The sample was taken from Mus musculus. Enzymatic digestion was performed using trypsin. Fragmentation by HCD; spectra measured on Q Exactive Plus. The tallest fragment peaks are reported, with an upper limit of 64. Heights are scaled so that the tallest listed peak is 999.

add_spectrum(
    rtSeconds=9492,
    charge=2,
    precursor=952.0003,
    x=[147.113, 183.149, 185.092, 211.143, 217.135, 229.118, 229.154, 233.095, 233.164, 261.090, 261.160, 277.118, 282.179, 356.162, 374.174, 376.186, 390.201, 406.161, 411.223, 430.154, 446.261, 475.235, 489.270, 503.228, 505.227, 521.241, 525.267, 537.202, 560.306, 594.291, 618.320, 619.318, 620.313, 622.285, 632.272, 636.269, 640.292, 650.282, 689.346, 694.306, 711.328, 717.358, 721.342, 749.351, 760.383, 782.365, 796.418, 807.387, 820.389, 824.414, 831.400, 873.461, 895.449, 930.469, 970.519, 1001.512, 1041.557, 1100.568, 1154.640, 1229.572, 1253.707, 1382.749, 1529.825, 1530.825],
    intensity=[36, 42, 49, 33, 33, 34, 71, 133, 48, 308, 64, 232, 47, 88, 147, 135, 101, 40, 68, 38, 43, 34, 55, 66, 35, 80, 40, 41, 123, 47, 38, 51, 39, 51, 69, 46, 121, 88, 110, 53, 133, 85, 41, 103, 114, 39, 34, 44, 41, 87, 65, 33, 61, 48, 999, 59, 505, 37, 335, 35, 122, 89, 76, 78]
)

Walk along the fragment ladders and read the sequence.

Converting the precursor at m/z 952.0003 (2+) to neutral mass gives 1901.986 Da.

y series | from C-terminus | start H2O + H+ (19.018):
y1 147.113: +128.095 = K
y? 446.261: +299.148 = a gap that may be L/I + W (this step gives no order)
y? 560.306: +114.045 = N
y? 689.346: +129.040 = E
y? 760.383: +71.037 = A
y? 873.461: +113.078 = L/I
y? 970.519: +97.058 = P
y? 1041.557: +71.038 = A
y? 1154.640: +113.083 = L/I
y? 1253.707: +99.067 = V
y? 1382.749: +129.042 = E
y? 1529.825: +147.076 = F
Between the last y ion and the whole peptide (MH+): 373.17 = a gap, not read here

For the b series, read from the N-terminus and start from a proton (1.007):
b2 261.090: +260.083 = a gap that may be E + M (this step gives no order)
b3 374.174: +113.084 = L/I
b4 521.241: +147.067 = F
b5 650.282: +129.041 = E
b6 749.351: +99.069 = V

These steps get as far as (260.083 Da)LFEVLAPLAEN(299.148 Da)K, leaving the gaps open. L is written for L/I.

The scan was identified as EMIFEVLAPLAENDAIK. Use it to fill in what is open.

Gap 260.083 -> EM (260.083)
Gap 299.148 -> DAI (299.148)
Its calculated mass is 1901.981 Da, and the precursor gives 1901.986.

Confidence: 99%
Fragment ions: 970.519: y9 | 1041.557: y10 | 1154.640: y11 | 261.090: b2 | 277.118: int(FE) | 374.174: b3 | 376.186: int(FEV) | 233.095: a2 | 560.306: y5 | 1253.707: y12 | 640.292: int(PLAEND) | 760.383: y7 | 689.346: y6 | 749.351: b6 | 390.201: int(IFE) | 1382.749: y13 | 356.162: b3-18 | 650.282: b5 | 521.241: b4 | 1530.825: y14 iso1 | 1529.825: y14 | 632.272: b5-18 | 411.223: int(PLAE) | 503.228: b4-18 | 261.160: int(IF) | 489.270: int(IFEV) | 622.285: a5 | 233.164: int(IF-28) | 282.179: int(LAP) | 446.261: y4 | 183.149: int(PL-28) | 525.267: int(PLAEN) | 430.154: int(AEND) | 147.113: y1 | 229.118: int(EV) | 211.143: int(PL) | 873.461: y8